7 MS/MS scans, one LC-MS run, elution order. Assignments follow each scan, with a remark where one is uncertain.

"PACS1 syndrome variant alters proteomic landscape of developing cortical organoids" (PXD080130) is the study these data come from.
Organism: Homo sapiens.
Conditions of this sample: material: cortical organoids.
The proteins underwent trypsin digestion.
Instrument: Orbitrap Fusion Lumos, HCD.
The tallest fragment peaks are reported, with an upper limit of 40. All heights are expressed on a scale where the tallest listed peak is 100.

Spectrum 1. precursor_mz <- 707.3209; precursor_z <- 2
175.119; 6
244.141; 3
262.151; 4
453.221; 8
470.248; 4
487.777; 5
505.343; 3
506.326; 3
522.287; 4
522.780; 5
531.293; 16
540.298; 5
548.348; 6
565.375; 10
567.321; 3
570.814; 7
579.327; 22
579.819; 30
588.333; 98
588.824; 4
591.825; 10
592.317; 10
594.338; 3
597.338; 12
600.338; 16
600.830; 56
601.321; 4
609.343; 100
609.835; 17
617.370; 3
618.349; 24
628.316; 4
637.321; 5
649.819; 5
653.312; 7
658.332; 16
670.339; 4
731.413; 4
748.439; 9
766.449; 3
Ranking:
#1 (tmtpro)-SRS(ph)NSRS(ph)R (35%)
#2 (tmtpro)-SRS(ph)NS(ph)RSR (20%)
#3 (tmtpro)-S(ph)RSNSRS(ph)R (15%)
#4 (tmtpro)-S(ph)RSNS(ph)RSR (10%)
The doubt is over which residue is modified.
Annotated peaks (top candidate):
175.119; 6 "y1"
244.141; 3 "y2-H3PO4"
262.151; 4 "unknown"
453.221; 8 "unknown"
470.248; 4 "unknown"
487.777; 5 "b6-H3PO4^2+"
505.343; 3 "unknown"
506.326; 3 "unknown"
522.287; 4 "unknown"
522.780; 5 "unknown"
531.293; 16 "unknown"
540.298; 5 "unknown"
548.348; 6 "b2"
565.375; 10 "unknown"
567.321; 3 "unknown"
570.814; 7 "unknown"
579.327; 22 "unknown"
579.819; 30 "unknown"
588.333; 98 "unknown"
588.824; 4 "unknown"
591.825; 10 "unknown"
592.317; 10 "unknown"
594.338; 3 "unknown"
597.338; 12 "unknown"
600.338; 16 "unknown"
600.830; 56 "unknown"
601.321; 4 "y5-H3PO4"
609.343; 100 "unknown"
609.835; 17 "unknown"
617.370; 3 "b3-H3PO4"
618.349; 24 "unknown"
628.316; 4 "unknown"
637.321; 5 "unknown"
649.819; 5 "unknown"
653.312; 7 "unknown"
658.332; 16 "parent-H3PO4^2+"
670.339; 4 "unknown"
731.413; 4 "b4-H3PO4"
748.439; 9 "unknown"
766.449; 3 "unknown"

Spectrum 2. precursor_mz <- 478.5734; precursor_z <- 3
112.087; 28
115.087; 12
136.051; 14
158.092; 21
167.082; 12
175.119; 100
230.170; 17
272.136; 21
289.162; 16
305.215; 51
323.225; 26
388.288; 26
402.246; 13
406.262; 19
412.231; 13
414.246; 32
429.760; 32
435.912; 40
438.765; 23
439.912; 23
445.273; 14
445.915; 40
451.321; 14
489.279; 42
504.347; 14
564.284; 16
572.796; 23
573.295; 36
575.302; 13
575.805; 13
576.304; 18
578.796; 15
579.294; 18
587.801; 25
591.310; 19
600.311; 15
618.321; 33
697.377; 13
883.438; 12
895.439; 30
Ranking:
#1 (tmtpro)-TS(ph)SRESLNR (55%)
#2 (tmtpro)-TSS(ph)RESLNR (40%)
The doubt is over which residue is modified.
Annotated peaks (top candidate):
112.087; 28 "immonium R-NH3"
115.087; 12 "unknown"
136.051; 14 "unknown"
158.092; 21 "y1-NH3"
167.082; 12 "unknown"
175.119; 100 "y1"
230.170; 17 "unknown"
272.136; 21 "y2-NH3"
289.162; 16 "y2"
305.215; 51 "cleaved tag"
323.225; 26 "unknown"
388.288; 26 "unknown"
402.246; 13 "y3"
406.262; 19 "b1"
412.231; 13 "unknown"
414.246; 32 "unknown"
429.760; 32 "unknown"
435.912; 40 "unknown"
438.765; 23 "unknown"
439.912; 23 "unknown"
445.273; 14 "unknown"
445.915; 40 "parent-H3PO4^3+"
451.321; 14 "unknown"
489.279; 42 "y4"
504.347; 14 "unknown"
564.284; 16 "unknown"
572.796; 23 "unknown"
573.295; 36 "unknown"
575.302; 13 "unknown"
575.805; 13 "unknown"
576.304; 18 "unknown"
578.796; 15 "unknown"
579.294; 18 "unknown"
587.801; 25 "unknown"
591.310; 19 "unknown"
600.311; 15 "y5-H2O"
618.321; 33 "y5"
697.377; 13 "unknown"
883.438; 12 "unknown"
895.439; 30 "unknown"

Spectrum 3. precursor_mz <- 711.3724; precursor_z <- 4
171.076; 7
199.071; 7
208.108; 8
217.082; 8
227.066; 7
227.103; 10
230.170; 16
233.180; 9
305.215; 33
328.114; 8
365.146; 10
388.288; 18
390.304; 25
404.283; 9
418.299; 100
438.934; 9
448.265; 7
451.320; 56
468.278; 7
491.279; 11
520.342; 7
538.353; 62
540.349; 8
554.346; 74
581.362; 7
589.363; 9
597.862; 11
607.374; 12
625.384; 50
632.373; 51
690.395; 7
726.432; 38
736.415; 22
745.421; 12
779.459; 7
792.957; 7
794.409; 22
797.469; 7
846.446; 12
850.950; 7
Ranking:
#1 (tmtpro)-IPC(cam)K(tmtpro)SS(ph)PELEDTATSSK(tmtpro) (95%)
Modified residues: a TMTpro tag on the N-terminus, carbamidomethylation on C3, a TMTpro tag on K4, phosphorylation on S6 and a TMTpro tag on K17; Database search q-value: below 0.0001; Order taken from the database: P2-K4, S6-E8, E10-T12
Annotated peaks:
171.076; 7 "unknown"
199.071; 7 "DT-H2O internal"
208.108; 8 "unknown"
217.082; 8 "DT internal"
227.066; 7 "unknown"
227.103; 10 "PE internal"
230.170; 16 "unknown"
233.180; 9 "unknown"
305.215; 33 "cleaved tag"
328.114; 8 "unknown"
365.146; 10 "unknown"
388.288; 18 "unknown"
390.304; 25 "a1"
404.283; 9 "unknown"
418.299; 100 "b1"
438.934; 9 "unknown"
448.265; 7 "unknown"
451.320; 56 "y1"
468.278; 7 "unknown"
491.279; 11 "unknown"
520.342; 7 "y2-H2O"
538.353; 62 "y2"
540.349; 8 "unknown"
554.346; 74 "b4^2+"
581.362; 7 "unknown"
589.363; 9 "unknown"
597.862; 11 "b5^2+"
607.374; 12 "y3-H2O"
625.384; 50 "y3"
632.373; 51 "b6-H3PO4^2+"
690.395; 7 "PC(cam)K(tmtpro) internal"
726.432; 38 "y4"
736.415; 22 "unknown"
745.421; 12 "b8-H3PO4^2+"
779.459; 7 "y5-H2O"
792.957; 7 "unknown"
794.409; 22 "b8^2+"
797.469; 7 "y5"
846.446; 12 "unknown"
850.950; 7 "b9^2+"

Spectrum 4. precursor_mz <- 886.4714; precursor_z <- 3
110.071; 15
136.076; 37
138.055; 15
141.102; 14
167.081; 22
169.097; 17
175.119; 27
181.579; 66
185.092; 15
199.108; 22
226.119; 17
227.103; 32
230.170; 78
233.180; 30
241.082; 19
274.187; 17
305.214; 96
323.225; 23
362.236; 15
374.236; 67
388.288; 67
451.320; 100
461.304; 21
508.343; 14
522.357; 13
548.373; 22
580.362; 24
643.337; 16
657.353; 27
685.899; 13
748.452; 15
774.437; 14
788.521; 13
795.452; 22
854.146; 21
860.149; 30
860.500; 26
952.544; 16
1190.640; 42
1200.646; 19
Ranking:
#1 (tmtpro)-S(ph)PGDTAK(tmtpro)DALFASQEK(tmtpro) (90%)
Modified residues: a TMTpro tag on the N-terminus, phosphorylation on S1, a TMTpro tag on K7 and a TMTpro tag on K16; Order taken from the database: S1-A12, S13-Q14
Annotated peaks:
110.071; 15 "unknown"
136.076; 37 "unknown"
138.055; 15 "unknown"
141.102; 14 "unknown"
167.081; 22 "unknown"
169.097; 17 "unknown"
175.119; 27 "unknown"
181.579; 66 "unknown"
185.092; 15 "unknown"
199.108; 22 "unknown"
226.119; 17 "unknown"
227.103; 32 "unknown"
230.170; 78 "unknown"
233.180; 30 "unknown"
241.082; 19 "unknown"
274.187; 17 "unknown"
305.214; 96 "cleaved tag"
323.225; 23 "unknown"
362.236; 15 "unknown"
374.236; 67 "unknown"
388.288; 67 "unknown"
451.320; 100 "y1"
461.304; 21 "unknown"
508.343; 14 "unknown"
522.357; 13 "unknown"
548.373; 22 "unknown"
580.362; 24 "y2"
643.337; 16 "b4-H3PO4"
657.353; 27 "unknown"
685.899; 13 "unknown"
748.452; 15 "unknown"
774.437; 14 "unknown"
788.521; 13 "unknown"
795.452; 22 "y4"
854.146; 21 "unknown"
860.149; 30 "unknown"
860.500; 26 "unknown"
952.544; 16 "unknown"
1190.640; 42 "unknown"
1200.646; 19 "unknown"

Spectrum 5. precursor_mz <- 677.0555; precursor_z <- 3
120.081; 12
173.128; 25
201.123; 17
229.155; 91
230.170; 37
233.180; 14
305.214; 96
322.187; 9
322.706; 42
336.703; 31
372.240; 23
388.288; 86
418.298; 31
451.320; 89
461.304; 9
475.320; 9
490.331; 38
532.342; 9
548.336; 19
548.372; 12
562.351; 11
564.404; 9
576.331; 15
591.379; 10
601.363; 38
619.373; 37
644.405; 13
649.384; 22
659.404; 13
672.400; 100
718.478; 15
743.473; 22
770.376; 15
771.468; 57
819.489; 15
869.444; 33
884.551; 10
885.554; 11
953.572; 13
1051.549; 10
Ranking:
#1 (tmtpro)-LGGS(ph)AVISLEGK(tmtpro)PL (99%)
Modified residues: a TMTpro tag on the N-terminus, phosphorylation on S4 and a TMTpro tag on K12; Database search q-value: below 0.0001; Order taken from the database: S4-A5, I7-E10, G11-K12, P13-L14
Annotated peaks:
120.081; 12 "unknown"
173.128; 25 "unknown"
201.123; 17 "unknown"
229.155; 91 "y2"
230.170; 37 "unknown"
233.180; 14 "unknown"
305.214; 96 "cleaved tag"
322.187; 9 "unknown"
322.706; 42 "unknown"
336.703; 31 "unknown"
372.240; 23 "unknown"
388.288; 86 "unknown"
418.298; 31 "b1"
451.320; 89 "unknown"
461.304; 9 "unknown"
475.320; 9 "b2"
490.331; 38 "unknown"
532.342; 9 "b3"
548.336; 19 "unknown"
548.372; 12 "unknown"
562.351; 11 "unknown"
564.404; 9 "unknown"
576.331; 15 "unknown"
591.379; 10 "unknown"
601.363; 38 "b4-H3PO4"
619.373; 37 "EGK(tmtpro) internal"
644.405; 13 "parent-H3PO4^3+"
649.384; 22 "unknown"
659.404; 13 "unknown"
672.400; 100 "b5-H3PO4"
718.478; 15 "y4"
743.473; 22 "unknown"
770.376; 15 "b5"
771.468; 57 "b6-H3PO4"
819.489; 15 "unknown"
869.444; 33 "b6"
884.551; 10 "b7-H3PO4"
885.554; 11 "unknown"
953.572; 13 "unknown"
1051.549; 10 "b8-H2O"

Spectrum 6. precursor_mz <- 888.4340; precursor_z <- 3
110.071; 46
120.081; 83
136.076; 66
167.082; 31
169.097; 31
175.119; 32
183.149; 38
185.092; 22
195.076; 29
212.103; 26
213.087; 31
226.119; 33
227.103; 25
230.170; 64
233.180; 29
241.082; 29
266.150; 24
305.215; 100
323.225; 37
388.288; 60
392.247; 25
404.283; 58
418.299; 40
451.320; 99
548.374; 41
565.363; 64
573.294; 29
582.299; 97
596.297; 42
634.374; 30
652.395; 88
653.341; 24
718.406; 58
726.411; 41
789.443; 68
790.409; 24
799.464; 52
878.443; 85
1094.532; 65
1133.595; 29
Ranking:
#1 (tmtpro)-LTDEDFS(ph)PFGSGGGLFSGGK(tmtpro) (90%)
Modified residues: a TMTpro tag on the N-terminus, phosphorylation on S7 and a TMTpro tag on K20; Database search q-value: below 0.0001; Order taken from the database: T2-D3, E4-D5, F6-L15
Annotated peaks:
110.071; 46 "unknown"
120.081; 83 "immonium F"
136.076; 66 "unknown"
167.082; 31 "unknown"
169.097; 31 "unknown"
175.119; 32 "unknown"
183.149; 38 "unknown"
185.092; 22 "unknown"
195.076; 29 "unknown"
212.103; 26 "unknown"
213.087; 31 "unknown"
226.119; 33 "unknown"
227.103; 25 "unknown"
230.170; 64 "unknown"
233.180; 29 "unknown"
241.082; 29 "unknown"
266.150; 24 "unknown"
305.215; 100 "cleaved tag"
323.225; 37 "unknown"
388.288; 60 "unknown"
392.247; 25 "unknown"
404.283; 58 "unknown"
418.299; 40 "b1"
451.320; 99 "y1"
548.374; 41 "unknown"
565.363; 64 "y3"
573.294; 29 "unknown"
582.299; 97 "unknown"
596.297; 42 "unknown"
634.374; 30 "b3"
652.395; 88 "y4"
653.341; 24 "unknown"
718.406; 58 "unknown"
726.411; 41 "unknown"
789.443; 68 "unknown"
790.409; 24 "unknown"
799.464; 52 "y5"
878.443; 85 "b5"
1094.532; 65 "b7-H3PO4"
1133.595; 29 "unknown"

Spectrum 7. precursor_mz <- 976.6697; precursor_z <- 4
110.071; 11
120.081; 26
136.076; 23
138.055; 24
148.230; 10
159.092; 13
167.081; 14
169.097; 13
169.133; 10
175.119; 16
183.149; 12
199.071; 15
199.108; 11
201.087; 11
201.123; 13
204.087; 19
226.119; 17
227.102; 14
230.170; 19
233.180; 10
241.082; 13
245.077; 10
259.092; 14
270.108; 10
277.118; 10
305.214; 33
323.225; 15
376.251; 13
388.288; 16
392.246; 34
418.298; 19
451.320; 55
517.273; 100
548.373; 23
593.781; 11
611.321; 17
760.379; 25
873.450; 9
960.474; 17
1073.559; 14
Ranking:
#1 (tmtpro)-SPS(ph)SDLDTDAEGDDFELLDQS(ph)ELSQLDPASSR (15%)
#2 (tmtpro)-SPSS(ph)DLDTDAEGDDFELLDQS(ph)ELSQLDPASSR (15%)
#3 (tmtpro)-SPS(ph)SDLDT(ph)DAEGDDFELLDQSELSQLDPASSR (10%)
#4 (tmtpro)-SPSS(ph)DLDT(ph)DAEGDDFELLDQSELSQLDPASSR (10%)
The doubt is over which residue is modified.
Annotated peaks (top candidate):
110.071; 11 "unknown"
120.081; 26 "immonium F"
136.076; 23 "unknown"
138.055; 24 "unknown"
148.230; 10 "unknown"
159.092; 13 "unknown"
167.081; 14 "unknown"
169.097; 13 "unknown"
169.133; 10 "unknown"
175.119; 16 "y1"
183.149; 12 "unknown"
199.071; 15 "unknown"
199.108; 11 "unknown"
201.087; 11 "unknown"
201.123; 13 "unknown"
204.087; 19 "unknown"
226.119; 17 "unknown"
227.102; 14 "unknown"
230.170; 19 "unknown"
233.180; 10 "unknown"
241.082; 13 "unknown"
245.077; 10 "unknown"
259.092; 14 "unknown"
270.108; 10 "unknown"
277.118; 10 "unknown"
305.214; 33 "cleaved tag"
323.225; 15 "unknown"
376.251; 13 "unknown"
388.288; 16 "unknown"
392.246; 34 "b1"
418.298; 19 "unknown"
451.320; 55 "unknown"
517.273; 100 "y5"
548.373; 23 "unknown"
593.781; 11 "unknown"
611.321; 17 "unknown"
760.379; 25 "b5-H3PO4"
873.450; 9 "y8"
960.474; 17 "y9"
1073.559; 14 "y10"